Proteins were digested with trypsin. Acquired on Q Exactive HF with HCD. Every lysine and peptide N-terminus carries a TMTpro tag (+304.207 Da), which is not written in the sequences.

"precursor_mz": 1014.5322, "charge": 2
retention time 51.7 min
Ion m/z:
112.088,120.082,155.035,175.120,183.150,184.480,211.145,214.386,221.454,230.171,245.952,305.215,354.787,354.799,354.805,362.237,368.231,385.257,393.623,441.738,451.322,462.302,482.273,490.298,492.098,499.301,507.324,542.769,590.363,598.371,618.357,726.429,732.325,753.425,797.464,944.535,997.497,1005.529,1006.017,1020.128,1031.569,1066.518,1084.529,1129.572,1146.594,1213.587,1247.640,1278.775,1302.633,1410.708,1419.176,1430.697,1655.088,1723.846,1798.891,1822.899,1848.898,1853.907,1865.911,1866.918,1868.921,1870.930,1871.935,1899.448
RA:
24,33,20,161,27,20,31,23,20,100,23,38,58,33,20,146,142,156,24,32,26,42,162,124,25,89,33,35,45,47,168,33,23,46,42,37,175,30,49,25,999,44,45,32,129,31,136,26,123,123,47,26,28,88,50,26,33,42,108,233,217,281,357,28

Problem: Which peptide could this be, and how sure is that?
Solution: GQQYTDSFAQVNPLR, very strong

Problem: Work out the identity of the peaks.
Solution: y9+ at 1031.569, b6+ at 997.497, b3+ at 618.357, y4-NH3+ at 482.273, y1+ at 175.120, y3+ at 385.257, b1+ at 362.237, y3-NH3+ at 368.231, y11+ at 1247.640, y10+ at 1146.594, b2+ at 490.298, b9+ at 1302.633, y12+ at 1410.708, y4+ at 499.301, b13-NH3+ at 1723.846, precursor-NH3++ at 1006.017, y5+ at 598.371, a3+ at 590.363, b7+ at 1084.529, b7-H2O+ at 1066.518, y7+ at 797.464, a2+ at 462.302, cleaved tag at 305.215, y8+ at 944.535, immonium F at 120.082, y6+ at 726.429, y10-NH3+ at 1129.572, internal PL at 211.145, b8-H2O+ at 1213.587, precursor-H2O++ at 1005.529, internal PL-CO at 183.150, b10+ at 1430.697, immonium R-NH3 at 112.088

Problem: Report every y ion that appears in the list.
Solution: y1, y3, y4, y5, y6, y7, y8, y9, y10, y11 and y12.

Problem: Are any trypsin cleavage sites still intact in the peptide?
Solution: No.